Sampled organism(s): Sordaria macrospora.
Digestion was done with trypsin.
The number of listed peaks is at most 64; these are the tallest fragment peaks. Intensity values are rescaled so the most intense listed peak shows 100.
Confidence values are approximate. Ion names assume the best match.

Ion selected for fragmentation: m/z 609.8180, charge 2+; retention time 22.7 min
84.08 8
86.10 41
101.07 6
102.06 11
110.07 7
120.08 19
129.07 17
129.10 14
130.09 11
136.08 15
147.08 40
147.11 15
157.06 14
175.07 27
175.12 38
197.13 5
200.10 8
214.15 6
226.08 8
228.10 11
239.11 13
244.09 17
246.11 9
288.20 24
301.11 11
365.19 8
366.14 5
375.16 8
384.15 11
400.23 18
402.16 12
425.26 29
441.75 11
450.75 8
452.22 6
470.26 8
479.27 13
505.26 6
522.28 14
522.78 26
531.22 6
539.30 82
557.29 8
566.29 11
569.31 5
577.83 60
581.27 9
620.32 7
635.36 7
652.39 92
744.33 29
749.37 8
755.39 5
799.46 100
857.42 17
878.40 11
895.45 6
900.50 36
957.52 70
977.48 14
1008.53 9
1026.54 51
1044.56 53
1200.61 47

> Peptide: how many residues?
11 residues.

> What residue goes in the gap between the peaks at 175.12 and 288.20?
Observed 113.08, residue mass 113.08, matched to leucine or isoleucine (L/I).

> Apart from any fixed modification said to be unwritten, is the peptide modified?
No.

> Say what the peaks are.
175.12 is y1, 288.20 is y2, 425.26 is y3, 539.30 is y4, 652.39 is y5, 799.46 is y6, 400.23 is y6^2+, 900.50 is y7, 450.75 is y7^2+, 957.52 is y8, 479.27 is y8^2+, 1044.56 is y9, 522.78 is y9^2+, 566.29 is y10^2+, 175.07 is b2, 522.28 is y4-17, 635.36 is y5-17, 441.75 is y7-18^2+, 470.26 is y8-18^2+, 557.29 is y10-18^2+, 157.06 is b2-18, 244.09 is b3-18, 301.11 is b4-18, 402.16 is b5-18, 147.08 is a2, 228.10 is int. SGT-18, 246.11 is int. SGT, 86.10 is L/I immonium, 110.07 is H immonium, 120.08 is F immonium

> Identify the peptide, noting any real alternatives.
SSSGTFLNHIR - confident
Apparently also in the isolation window: THM(+15.99)EELKEHTNNVLYENYR (4+), giving 239.11 is b2, 452.22 is y3, 581.27 is y4, 744.33 is y5, 857.42 is y6